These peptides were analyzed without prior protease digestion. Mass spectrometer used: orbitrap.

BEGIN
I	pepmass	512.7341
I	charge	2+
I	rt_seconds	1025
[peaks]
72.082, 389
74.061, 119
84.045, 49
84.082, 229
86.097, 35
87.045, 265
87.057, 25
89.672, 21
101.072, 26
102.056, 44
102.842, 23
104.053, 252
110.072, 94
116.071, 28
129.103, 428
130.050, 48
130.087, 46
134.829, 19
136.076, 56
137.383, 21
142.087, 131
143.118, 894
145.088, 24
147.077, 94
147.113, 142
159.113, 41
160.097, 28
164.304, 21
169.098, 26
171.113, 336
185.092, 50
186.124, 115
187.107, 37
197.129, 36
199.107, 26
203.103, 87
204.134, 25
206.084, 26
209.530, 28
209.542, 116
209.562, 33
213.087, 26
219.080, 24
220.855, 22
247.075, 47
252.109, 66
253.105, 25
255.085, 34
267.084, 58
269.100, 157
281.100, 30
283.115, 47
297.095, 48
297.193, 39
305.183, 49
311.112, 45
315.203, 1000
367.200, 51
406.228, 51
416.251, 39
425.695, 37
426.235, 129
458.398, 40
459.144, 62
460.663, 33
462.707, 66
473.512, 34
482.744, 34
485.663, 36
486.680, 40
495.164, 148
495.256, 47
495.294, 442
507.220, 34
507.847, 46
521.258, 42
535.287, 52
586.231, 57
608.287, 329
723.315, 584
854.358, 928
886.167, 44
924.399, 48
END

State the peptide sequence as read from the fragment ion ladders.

The neutral mass is 1023.454 Da for the 2+ precursor at m/z 512.7341.

y ladder (C-terminus first), start = water + proton (19.018):
y1 147.113: +128.095 = K
y2 204.134: +57.021 = G
y3 305.183: +101.049 = T
y4 406.228: +101.045 = T
y5 521.258: +115.030 = D
y6 608.287: +87.029 = S
y7 723.315: +115.028 = D
y8 854.358: +131.043 = M
MH+ - last y ion: 170.10 = a gap (could be A + V, or G + L/I, in either order)

These singly charged ions give only part of the sequence: <170.10>MDSDTTGK.

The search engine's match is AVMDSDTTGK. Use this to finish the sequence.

The gap of 170.10 is AV, calculated 170.106.
Whole peptide: calculated 1023.454 Da, measured 1023.454.

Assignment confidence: 99%
Assignments: 854.358 y8, 143.118 a2, 723.315 y7, 129.103 y1-H2O, 72.082 imm. V, 171.113 b2, 608.287 y6, 104.053 imm. M, 84.082 imm. K-NH3, 147.113 y1, 74.061 imm. T, 186.124 y2-H2O, 203.103 int(TT), 406.228 y4, 185.092 int(TT-H2O), 305.183 y3, 247.075 int(MD), 130.087 y1-NH3, 521.258 y5, 187.107 y2-NH3, 204.134 y2, 219.080 int(MD-CO)